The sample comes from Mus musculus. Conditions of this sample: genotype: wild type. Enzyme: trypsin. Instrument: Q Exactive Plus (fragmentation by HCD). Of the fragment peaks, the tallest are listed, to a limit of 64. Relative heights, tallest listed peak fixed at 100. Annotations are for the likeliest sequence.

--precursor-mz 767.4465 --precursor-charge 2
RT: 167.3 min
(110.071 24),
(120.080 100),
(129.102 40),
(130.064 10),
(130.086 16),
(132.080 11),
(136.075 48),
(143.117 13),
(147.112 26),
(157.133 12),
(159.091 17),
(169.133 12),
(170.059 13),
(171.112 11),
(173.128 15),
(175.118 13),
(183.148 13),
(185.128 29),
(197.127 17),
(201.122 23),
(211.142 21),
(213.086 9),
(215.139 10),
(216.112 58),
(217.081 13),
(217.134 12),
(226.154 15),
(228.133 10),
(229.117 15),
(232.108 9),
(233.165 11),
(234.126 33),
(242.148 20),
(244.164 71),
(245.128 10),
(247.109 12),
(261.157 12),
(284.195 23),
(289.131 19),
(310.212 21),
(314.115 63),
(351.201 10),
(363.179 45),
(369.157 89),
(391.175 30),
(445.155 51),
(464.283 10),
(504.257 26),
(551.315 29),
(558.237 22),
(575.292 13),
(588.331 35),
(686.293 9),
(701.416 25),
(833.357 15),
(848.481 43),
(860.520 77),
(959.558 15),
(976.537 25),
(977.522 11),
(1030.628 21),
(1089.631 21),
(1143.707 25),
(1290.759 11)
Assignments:
| m/z | ion |
|---|---|
| 120.080 | F immonium |
| 129.102 | y1-H2O |
| 130.086 | y1-NH3 |
| 147.112 | y1 |
| 159.091 | W immonium |
| 216.112 | a1 |
| 284.195 | int LAV |
| 310.212 | int VPL |
| 351.201 | y3 |
| 363.179 | a2 |
| 391.175 | b2 |
| 464.283 | y4 |
| 504.257 | b3 |
| 551.315 | y5 |
| 575.292 | b4 |
| 860.520 | y8 |
| 1030.628 | y10 |
| 1143.707 | y11 |
Candidate: [+57.0215]-WFLAVPLVSLGFK
Probability correct: 75%
Other contenders: other, 25%
Measured neutral mass: 1532.878 Da